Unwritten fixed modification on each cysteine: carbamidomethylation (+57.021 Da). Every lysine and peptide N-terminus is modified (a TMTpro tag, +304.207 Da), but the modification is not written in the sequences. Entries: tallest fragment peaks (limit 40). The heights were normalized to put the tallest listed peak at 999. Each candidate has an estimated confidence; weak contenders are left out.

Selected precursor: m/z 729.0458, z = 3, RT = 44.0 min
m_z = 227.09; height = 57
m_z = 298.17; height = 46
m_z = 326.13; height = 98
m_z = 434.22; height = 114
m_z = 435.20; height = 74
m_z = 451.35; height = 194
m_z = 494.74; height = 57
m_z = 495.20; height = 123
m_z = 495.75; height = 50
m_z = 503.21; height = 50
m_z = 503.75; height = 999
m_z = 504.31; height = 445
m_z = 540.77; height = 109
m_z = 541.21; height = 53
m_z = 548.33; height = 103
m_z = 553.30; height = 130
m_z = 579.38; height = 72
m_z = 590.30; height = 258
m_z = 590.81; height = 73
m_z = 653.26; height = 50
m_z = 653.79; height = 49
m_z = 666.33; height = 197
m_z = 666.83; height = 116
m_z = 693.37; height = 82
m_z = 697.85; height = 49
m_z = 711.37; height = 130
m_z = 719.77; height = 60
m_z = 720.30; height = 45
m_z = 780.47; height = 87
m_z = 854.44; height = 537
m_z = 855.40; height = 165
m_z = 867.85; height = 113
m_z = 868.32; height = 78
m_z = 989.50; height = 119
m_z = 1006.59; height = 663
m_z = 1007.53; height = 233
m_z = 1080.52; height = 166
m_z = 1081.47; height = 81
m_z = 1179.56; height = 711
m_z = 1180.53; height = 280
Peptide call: EYQEPEVPESNQK [0.99]
PTMs: only the fixed ones
Elemental formula: C83[13C]14H151N19[15N]4O33
Monoisotopic mass: 2184.1196 Da
Share of listed intensity explained: 74%
Cleavages seen: 8 of 12
Source protein: Dual specificity protein kinase TTK (TTK, P33981)
Residues: 373-385
Species: Homo sapiens
Measured neutral mass: 2184.116 Da
Order not shown by the fragments: Y2-E4, P5-E6, P8-E9
Annotated peaks: b1+ at 434.22, y1+ at 451.35, y6-H2O++ at 494.74, y6++ at 503.75, b6++ at 540.77, y7++ at 553.30, y2+ at 579.38, b7++ at 590.30, y9++ at 666.33, y3+ at 693.37, y4+ at 780.47, b4+ at 854.44, b4+ isotope at 855.40, y6-NH3+ at 989.50, y6+ at 1006.59, y6+ isotope at 1007.53, b6+ at 1080.52, b6+ isotope at 1081.47, b7+ at 1179.56, b7+ isotope at 1180.53

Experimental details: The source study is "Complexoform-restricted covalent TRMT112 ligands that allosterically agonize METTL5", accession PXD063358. The sample is from Homo sapiens. Ramos cells treated with competitors (50 µM, 3 h) then alkyne probes (10 µM, 1 h); lysate click-conjugated to biotin-azide, streptavidin-enriched, on-bead trypsin digest, TMT labelled, fractionated; C18 nanoLC, Orbitrap MS3-based TMT quantification. Sample conditions: strain: Ramos; material: cells; extract: streptavidin enrichment of probe-labelled proteins (protein-directed ABPP); method: TMT multiplex, MS3, Orbitrap; multiplexed conditions: DMSO or competitors FWG-1A, FWG-1B, FWG-2A, FWG-2B (50 µM, 3 h) followed by alkyne probes FWG-3A, FWG-3B, FWG-4A, FWG-4B (10 µM, 1 h); fraction: 04. The peptides come from proteins digested with trypsin. MS/MS fragmentation: CID. Low-resolution MS/MS; allow 0.5 m/z on fragment masses.